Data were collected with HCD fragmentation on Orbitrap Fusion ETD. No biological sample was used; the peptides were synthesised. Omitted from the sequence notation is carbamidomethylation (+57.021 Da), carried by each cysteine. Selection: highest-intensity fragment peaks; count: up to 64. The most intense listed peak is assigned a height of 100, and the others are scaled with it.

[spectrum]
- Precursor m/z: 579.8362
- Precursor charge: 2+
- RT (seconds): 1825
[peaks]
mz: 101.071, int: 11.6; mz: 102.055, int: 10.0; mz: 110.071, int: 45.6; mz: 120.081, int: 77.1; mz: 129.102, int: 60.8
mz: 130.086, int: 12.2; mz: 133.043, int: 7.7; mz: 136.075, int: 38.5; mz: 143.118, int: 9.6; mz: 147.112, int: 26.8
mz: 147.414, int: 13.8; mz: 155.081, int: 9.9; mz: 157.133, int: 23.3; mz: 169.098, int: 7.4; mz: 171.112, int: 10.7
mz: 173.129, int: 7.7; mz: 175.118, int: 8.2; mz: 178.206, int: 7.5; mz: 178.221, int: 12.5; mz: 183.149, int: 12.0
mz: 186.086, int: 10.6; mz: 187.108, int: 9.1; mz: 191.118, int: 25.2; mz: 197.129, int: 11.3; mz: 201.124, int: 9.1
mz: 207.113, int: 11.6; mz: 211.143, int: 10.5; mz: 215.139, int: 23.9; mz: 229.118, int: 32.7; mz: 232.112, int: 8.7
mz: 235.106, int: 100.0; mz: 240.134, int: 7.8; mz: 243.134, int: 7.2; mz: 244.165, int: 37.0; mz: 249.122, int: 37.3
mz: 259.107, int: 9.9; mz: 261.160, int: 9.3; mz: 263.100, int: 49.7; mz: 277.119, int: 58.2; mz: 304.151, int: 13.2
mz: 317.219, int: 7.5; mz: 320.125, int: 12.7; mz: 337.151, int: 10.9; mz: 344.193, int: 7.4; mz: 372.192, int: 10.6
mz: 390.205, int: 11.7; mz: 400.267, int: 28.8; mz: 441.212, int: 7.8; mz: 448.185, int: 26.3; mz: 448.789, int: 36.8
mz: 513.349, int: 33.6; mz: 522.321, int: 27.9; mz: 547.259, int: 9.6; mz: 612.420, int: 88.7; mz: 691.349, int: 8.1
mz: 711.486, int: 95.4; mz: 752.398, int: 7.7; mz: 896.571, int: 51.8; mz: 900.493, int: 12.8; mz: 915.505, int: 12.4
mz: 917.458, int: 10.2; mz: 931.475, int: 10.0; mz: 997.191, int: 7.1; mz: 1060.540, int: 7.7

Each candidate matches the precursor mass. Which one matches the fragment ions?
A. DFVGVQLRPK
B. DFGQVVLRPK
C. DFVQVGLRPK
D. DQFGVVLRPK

DFGQVVLRPK, choice B.

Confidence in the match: high, 99%
What each peak is: 147.112 [y1], 244.165 [y2], 400.267 [y3], 513.349 [y4], 612.420 [y5], 711.486 [y6], 896.571 [y8], 448.789 [y8(2+)], 522.321 [y9(2+)], 263.100 [b2], 320.125 [b3], 448.185 [b4], 547.259 [b5], 915.505 [b8], 129.102 [y1-H2O], 130.086 [y1-NH3], 235.106 [a2], 186.086 [int GQ], 101.071 [imm(Q)], 120.081 [imm(F)]